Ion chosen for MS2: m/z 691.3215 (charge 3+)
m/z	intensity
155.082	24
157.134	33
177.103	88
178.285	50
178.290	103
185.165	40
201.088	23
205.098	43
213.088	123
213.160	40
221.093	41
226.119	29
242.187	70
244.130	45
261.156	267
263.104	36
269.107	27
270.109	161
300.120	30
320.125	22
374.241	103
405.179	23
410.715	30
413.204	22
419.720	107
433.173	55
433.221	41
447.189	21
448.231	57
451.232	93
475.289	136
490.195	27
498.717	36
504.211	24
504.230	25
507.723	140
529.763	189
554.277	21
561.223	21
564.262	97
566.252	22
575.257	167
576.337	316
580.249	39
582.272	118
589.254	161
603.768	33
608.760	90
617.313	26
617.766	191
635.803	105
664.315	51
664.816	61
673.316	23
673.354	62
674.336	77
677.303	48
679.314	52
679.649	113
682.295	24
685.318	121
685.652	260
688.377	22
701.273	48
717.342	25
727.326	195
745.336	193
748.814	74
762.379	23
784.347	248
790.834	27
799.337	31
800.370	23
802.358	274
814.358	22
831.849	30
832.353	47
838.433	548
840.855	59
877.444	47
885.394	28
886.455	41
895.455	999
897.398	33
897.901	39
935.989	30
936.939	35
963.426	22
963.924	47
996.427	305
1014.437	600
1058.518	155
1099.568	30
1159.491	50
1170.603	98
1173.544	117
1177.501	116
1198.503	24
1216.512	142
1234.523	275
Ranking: {"EAIHMYGPDYGFDTTINK": "99%"}
Modifications: none
Formula: C93H134N22O30S
Calculated monoisotopic mass: 2070.9357 Da
Backbone bonds with an ion: 14 of 17
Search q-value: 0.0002
Source protein: Glutathione reductase (gor, P06715)
Protein's organism: Escherichia coli
Measured neutral mass: 2070.943 Da
Interpreted peaks:
155.082	internal GP
177.103	internal GF-CO
201.088	b2
205.098	internal GF
213.088	internal PD
221.093	internal YG
226.119	b4²⁺
244.130	y2-NH3
261.156	y2
263.104	internal FD
269.107	internal HM
270.109	internal GPD
320.125	internal GFD
374.241	y3
410.715	y7-H2O²⁺
419.720	y7²⁺
433.173	internal YGPD
433.221	b4-H2O
448.231	y8²⁺
451.232	b4
475.289	y4
498.717	b9-H2O²⁺
507.723	b9²⁺
529.763	y9²⁺
554.277	a5
564.262	b5-H2O
576.337	y5
580.249	b10-H2O²⁺
582.272	b5
589.254	b10²⁺
608.760	b11-H2O²⁺
617.766	b11²⁺
635.803	y11²⁺
664.315	y12²⁺
664.816	y12²⁺ isotope
673.354	y6-H2O
674.336	y6-NH3
682.295	b12-H2O²⁺
685.318	p-H2O³⁺
685.652	p-NH3³⁺
717.342	a6
727.326	b6-H2O
745.336	b6
748.814	b13²⁺
784.347	b7-H2O
799.337	b14²⁺
802.358	b7
838.433	y7
840.855	b15-H2O²⁺
877.444	y8-H2O
895.455	y8
897.398	b16-H2O²⁺
897.901	b16-H2O²⁺ isotope
963.426	b17²⁺
963.924	b17²⁺ isotope
996.427	b9-H2O
1014.437	b9
1058.518	y9
1159.491	b10-H2O
1173.544	y10
1177.501	b10
1216.512	b11-H2O
1234.523	b11

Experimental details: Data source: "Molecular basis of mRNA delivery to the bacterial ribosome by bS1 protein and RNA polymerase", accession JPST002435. Sample species: Escherichia coli. The sample: fraction: peptide SEC fraction 9. The protease used was trypsin. Spectra from Orbitrap Fusion Lumos, fragmentation method HCD.